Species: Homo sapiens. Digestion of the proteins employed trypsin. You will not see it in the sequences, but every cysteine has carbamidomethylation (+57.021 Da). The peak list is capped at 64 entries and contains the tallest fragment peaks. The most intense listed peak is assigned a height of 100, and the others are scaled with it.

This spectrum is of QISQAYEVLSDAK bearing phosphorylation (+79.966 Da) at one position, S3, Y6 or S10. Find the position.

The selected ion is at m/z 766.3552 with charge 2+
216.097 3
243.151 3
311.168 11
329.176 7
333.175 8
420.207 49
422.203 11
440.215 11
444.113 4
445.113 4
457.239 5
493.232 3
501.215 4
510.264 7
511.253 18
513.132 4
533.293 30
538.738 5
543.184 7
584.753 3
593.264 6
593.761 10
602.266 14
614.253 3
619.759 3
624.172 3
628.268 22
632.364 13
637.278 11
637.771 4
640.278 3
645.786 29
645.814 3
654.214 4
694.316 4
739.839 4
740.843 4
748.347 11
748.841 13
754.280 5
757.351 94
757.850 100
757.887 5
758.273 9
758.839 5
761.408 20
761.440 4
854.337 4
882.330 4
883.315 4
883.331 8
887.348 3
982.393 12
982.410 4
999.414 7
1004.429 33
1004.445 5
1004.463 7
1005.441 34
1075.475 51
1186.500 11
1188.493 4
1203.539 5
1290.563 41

There is a fit between y10^2 at 602.266, y8 at 1004.429 and y9 at 1075.475 and Y6, and none between y10^2 at 602.266, y8 at 1004.429 and y9 at 1075.475 and S3. y4 at 420.207, y5 at 533.293 and y7 at 761.408 can be explained by Y6 but not by S10. So it is Y6: QISQAY(+79.97)EVLSDAK.

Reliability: high
Fragment assignments:
216.097 int SQ
311.168 b3-18
329.176 b3
333.175 y3
420.207 y4
440.215 b4-17
444.113 int AY(+79.97)E
457.239 b4
510.264 b5-18
511.253 b5-17
533.293 y5
543.184 int AY(+79.97)EV
593.264 y10-18^2
593.761 y10-17^2
602.266 y10^2
632.364 y6
637.278 y11-17^2
645.786 y11^2
754.280 b6-17
757.351 p-18^2
757.850 p-17^2
761.408 y7
882.330 b7-18
883.331 b7-17
982.393 b8-17
999.414 b8
1004.429 y8
1005.441 y8 iso1
1075.475 y9
1186.500 y10-17
1203.539 y10
1290.563 y11